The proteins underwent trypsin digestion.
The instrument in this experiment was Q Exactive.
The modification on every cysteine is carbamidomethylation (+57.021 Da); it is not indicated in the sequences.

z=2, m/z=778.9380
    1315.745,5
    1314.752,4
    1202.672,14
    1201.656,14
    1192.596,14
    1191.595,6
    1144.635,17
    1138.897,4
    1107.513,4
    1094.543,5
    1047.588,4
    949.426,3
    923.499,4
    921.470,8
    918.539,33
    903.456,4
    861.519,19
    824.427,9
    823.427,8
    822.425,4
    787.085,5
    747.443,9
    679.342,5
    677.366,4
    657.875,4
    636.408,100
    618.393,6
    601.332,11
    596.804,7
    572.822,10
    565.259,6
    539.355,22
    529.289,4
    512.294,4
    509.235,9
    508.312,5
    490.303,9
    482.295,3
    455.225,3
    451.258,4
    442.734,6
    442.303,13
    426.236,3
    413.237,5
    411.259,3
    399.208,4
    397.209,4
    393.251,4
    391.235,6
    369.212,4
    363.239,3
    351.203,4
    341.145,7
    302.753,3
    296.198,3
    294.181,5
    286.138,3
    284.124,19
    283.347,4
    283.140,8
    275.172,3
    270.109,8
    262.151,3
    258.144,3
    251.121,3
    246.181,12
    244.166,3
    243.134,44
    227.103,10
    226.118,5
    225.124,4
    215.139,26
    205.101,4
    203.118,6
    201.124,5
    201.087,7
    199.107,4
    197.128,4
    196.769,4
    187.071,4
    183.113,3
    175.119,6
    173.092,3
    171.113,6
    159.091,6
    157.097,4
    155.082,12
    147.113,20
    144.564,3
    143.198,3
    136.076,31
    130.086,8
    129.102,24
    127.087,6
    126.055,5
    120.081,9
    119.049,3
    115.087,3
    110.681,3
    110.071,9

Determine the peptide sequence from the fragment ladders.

The precursor is at m/z 778.9380, its charge is 2+, and its neutral mass is 1555.861 Da.

The y-ion series, read from the C-terminus, with a start of 19.018 (water plus a proton):
y1 147.113: +128.095 = K
y2 246.181: +99.068 = V
y4 442.303: +196.122 = a gap (could be P + V, in either order)
y5 539.355: +97.052 = P
y6 636.408: +97.053 = P
y8 861.519: +225.111 = a gap (could be P + Q, in either order)
y9 918.539: +57.020 = G
y10 1047.588: +129.049 = E
y11 1144.635: +97.047 = P
y12 1201.656: +57.021 = G
y13 1314.752: +113.096 = L/I
Whole peptide (MH+) minus the last y ion: 242.12 = a gap (could be E + L/I, or N + Q, in either order)

Reading from the N-terminal end, the b series starts at a proton (1.007):
b2 243.134: +242.127 = a gap (could be E + L/I, or K + N, in either order)
b4 413.237: +170.103 = a gap (could be A + V, or G + L/I, in either order)
b? 921.470: +508.233 = residues left unassigned

So far the sequence reads <242.127>LGPEG<225.111>PP<196.122>VK, with masses in place of the unread parts. L is written for L/I.

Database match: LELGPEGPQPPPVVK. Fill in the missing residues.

242.127 = LE (calculated 242.127)
225.111 = PQ (calculated 225.111)
196.122 = PV (calculated 196.121)
The whole peptide comes to 1555.861 Da, against 1555.861 measured.

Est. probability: 0.99
Labelled peaks: 147.113 (y(1)); 246.181 (y(2)); 442.303 (y(4)); 539.355 (y(5)); 636.408 (y(6)); 861.519 (y(8)); 918.539 (y(9)); 1047.588 (y(10)); 1144.635 (y(11)); 572.822 (y(11)²⁺); 1201.656 (y(12)); 601.332 (y(12)²⁺); 1314.752 (y(13)); 657.875 (y(13)²⁺); 243.134 (b(2)); 413.237 (b(4)); 921.470 (b(9)); 129.102 (y(1)-H2O); 130.086 (y(1)-NH3); 747.443 (y(7)-NH3); 451.258 (y(9)-NH3²⁺); 225.124 (b(2)-H2O); 903.456 (b(9)-H2O); 215.139 (a(2)); 127.087 (GP-CO internal); 155.082 (GP internal); 171.113 (LG internal); 187.071 (EG internal); 197.128 (PV internal); 199.107 (PE-CO internal); 226.118 (PQ internal); 227.103 (PE internal); 283.140 (GPQ internal); 284.124 (GPE internal); 294.181 (PPV internal); 296.198 (PVV internal); 341.145 (GPEG internal); 391.235 (PPPV internal); 393.251 (PPVV internal); 397.209 (ELGP internal); 490.303 (PPPVV internal); 509.235 (PEGPQ internal); 1315.745 (y(13) M+1)